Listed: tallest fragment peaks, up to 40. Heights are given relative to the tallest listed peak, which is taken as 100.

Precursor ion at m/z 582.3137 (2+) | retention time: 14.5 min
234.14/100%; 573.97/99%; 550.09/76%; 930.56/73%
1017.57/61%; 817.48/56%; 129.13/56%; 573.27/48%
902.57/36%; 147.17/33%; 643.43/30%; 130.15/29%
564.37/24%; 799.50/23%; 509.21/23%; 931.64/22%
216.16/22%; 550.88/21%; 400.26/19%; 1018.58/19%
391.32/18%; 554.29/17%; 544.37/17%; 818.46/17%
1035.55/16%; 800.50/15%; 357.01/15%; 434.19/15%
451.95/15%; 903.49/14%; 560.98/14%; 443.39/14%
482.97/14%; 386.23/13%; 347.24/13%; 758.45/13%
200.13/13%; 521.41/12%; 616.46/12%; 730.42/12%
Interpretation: RMQGAVSSLSK (prob. 0.99)
Chemical formula: C47H86N16O16S
Theoretical neutral mass: 1162.6128 Da
Error: +0.0 ppm
Protein's organism: Methylorubrum extorquens
Precursor neutral mass: 1162.613 Da
Order not fixed by the main ion series: R1-A5
Peaks accounted for: 129.13 = a1 or y1-18, 147.17 = y1, 216.16 = y2-18, 234.14 = y2, 347.24 = y3, 434.19 = y4, 521.41 = y5, 544.37 = b5, 573.27 = prec-18^2, 643.43 = b6, 730.42 = b7, 799.50 = b8-18, 800.50 = b8-18 iso1, 817.48 = b8, 818.46 = b8 iso1, 930.56 = b9, 931.64 = b9 iso1, 1017.57 = b10, 1018.58 = b10 iso1

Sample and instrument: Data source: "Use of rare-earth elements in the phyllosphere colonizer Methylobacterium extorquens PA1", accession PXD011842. The sample material stems from Methylorubrum extorquens PA1. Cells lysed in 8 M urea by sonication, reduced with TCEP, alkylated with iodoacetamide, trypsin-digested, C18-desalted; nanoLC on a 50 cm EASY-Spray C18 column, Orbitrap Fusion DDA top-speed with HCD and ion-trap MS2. Recorded for this sample: strain: PA1; material: bacterial cells. Digest: trypsin. How were the spectra acquired? On Orbitrap Fusion, using HCD. Fragments were measured at unit resolution, so match them within 0.5 m/z.